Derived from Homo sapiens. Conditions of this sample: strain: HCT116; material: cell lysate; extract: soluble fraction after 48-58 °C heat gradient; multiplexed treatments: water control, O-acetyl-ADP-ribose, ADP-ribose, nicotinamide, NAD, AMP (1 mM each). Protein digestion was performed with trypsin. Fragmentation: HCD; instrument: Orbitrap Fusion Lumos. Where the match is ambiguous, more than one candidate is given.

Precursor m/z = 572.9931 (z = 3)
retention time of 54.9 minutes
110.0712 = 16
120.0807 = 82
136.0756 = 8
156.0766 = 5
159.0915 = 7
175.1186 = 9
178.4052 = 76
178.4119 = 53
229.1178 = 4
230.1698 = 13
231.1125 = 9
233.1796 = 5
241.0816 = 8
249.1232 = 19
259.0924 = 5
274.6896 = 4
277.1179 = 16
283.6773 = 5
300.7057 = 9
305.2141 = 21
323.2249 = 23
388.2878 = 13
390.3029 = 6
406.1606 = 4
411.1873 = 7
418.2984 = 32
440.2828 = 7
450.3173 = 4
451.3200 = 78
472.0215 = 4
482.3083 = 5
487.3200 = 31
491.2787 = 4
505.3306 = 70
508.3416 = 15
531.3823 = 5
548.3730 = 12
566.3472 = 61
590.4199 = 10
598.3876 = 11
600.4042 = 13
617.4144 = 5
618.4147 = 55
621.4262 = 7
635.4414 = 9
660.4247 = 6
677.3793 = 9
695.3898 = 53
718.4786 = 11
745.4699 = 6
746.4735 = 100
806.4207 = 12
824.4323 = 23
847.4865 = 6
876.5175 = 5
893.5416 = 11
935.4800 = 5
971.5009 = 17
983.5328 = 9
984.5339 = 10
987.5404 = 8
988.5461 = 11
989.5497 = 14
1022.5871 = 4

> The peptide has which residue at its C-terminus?
Residue: lysine (K).

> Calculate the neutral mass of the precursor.
Evaluating 3 × (m/z − 1.00728) gives 1715.957 Da.

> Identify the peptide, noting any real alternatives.
1. (+304.21)-LSLQFEEDK(+304.21) 99%

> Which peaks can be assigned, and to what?
451.3200 is y1; 566.3472 is y2; 283.6773 is y2++; 695.3898 is y3; 824.4323 is y4; 971.5009 is y5; 418.2984 is b1; 505.3306 is b2; 618.4147 is b3; 746.4735 is b4; 893.5416 is b5; 1022.5871 is b6; 677.3793 is y3-H2O; 806.4207 is y4-H2O; 487.3200 is b2-H2O; 600.4042 is b3-H2O; 876.5175 is b5-NH3; 390.3029 is a1; 590.4199 is a3; 718.4786 is a4; 241.0816 is EE-H2O internal; 249.1232 is FE-CO internal; 259.0924 is EE internal; 277.1179 is FE internal; 406.1606 is FEE internal; 120.0807 is F immonium; 305.2141 is intact tag